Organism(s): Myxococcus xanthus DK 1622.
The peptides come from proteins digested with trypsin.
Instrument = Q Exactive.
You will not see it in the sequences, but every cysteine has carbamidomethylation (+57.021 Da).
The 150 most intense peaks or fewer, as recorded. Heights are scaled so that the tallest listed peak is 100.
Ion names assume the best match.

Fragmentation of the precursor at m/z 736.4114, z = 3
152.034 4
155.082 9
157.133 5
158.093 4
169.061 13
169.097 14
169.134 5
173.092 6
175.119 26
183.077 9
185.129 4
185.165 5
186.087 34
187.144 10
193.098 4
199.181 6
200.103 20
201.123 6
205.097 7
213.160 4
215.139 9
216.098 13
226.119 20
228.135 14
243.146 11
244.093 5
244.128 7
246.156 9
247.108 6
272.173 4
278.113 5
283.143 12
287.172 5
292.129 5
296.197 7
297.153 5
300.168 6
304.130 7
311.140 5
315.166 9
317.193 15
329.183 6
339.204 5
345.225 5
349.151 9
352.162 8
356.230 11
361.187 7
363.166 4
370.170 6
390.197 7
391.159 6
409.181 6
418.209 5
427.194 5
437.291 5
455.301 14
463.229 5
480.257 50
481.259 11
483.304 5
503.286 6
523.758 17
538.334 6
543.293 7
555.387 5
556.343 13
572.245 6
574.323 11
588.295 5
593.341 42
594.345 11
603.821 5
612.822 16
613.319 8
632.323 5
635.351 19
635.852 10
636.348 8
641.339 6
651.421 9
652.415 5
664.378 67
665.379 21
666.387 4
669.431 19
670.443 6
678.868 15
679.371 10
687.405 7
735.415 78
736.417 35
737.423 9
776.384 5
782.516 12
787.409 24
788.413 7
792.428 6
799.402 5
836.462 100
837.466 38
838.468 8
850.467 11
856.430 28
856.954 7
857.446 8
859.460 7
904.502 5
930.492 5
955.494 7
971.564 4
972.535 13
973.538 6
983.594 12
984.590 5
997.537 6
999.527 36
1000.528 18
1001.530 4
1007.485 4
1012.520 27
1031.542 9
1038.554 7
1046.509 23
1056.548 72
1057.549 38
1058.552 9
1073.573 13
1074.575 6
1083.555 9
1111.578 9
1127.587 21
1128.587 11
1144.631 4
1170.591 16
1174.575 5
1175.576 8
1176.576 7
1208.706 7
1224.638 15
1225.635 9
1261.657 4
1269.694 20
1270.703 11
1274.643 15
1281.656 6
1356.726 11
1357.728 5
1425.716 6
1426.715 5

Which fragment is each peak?
155.082 internal-GP, 157.133 internal-AI-CO, 158.093 y1-NH3, 169.097 internal-PA, 173.092 internal-TA, 175.119 y1, 185.129 internal-AI, 187.144 internal-TI-CO, 201.123 internal-VT, 215.139 internal-TI, 226.119 internal-GPA, 228.135 b2, 243.146 internal-NK, 244.128 internal-TAA, 246.156 y2, 292.129 internal-AGY, 300.168 y3-NH3, 315.166 internal-IGSG, 317.193 y3, 339.204 b3-NH3, 356.230 b3, 437.291 b4-H2O, 455.301 b4, 463.229 y4-NH3, 480.257 y4, 481.259 y4 isotope, 538.334 b5-H2O, 556.343 b5, 593.341 y5, 594.345 y5 isotope, 603.821 y12-H2O^2+, 612.822 y12^2+, 613.319 y12^2+ isotope, 632.323 y13-H2O^2+, 641.339 y13^2+, 651.421 b6-H2O, 664.378 y6, 665.379 y6 isotope, 666.387 y6 2nd isotope, 669.431 b6, 736.417 precursor^3+, 782.516 b7, 836.462 y8, 837.466 y8 isotope, 838.468 y8 2nd isotope, 972.535 b20-H2O^2+, 983.594 b10, 984.590 b10 isotope, 999.527 y9, 1000.528 y9 isotope, 1001.530 y9 2nd isotope, 1056.548 y10, 1057.549 y10 isotope, 1058.552 y10 2nd isotope, 1127.587 y11, 1128.587 y11 isotope, 1208.706 b13, 1224.638 y12, 1225.635 y12 isotope, 1281.656 y13, 1425.716 y15, 1426.715 y15 isotope

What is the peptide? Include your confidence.
1. INKVTIIGSGPAGYTAAIYAAR | 0.99
Probably co-isolated: FGVSAGVGYSFGAVR, 2+, precursor 737.38. Ions: 205.097 b2, 345.225 y3, 636.348 y6, 856.430 y8, 1012.520 y10, 1083.555 y11, 1170.591 y12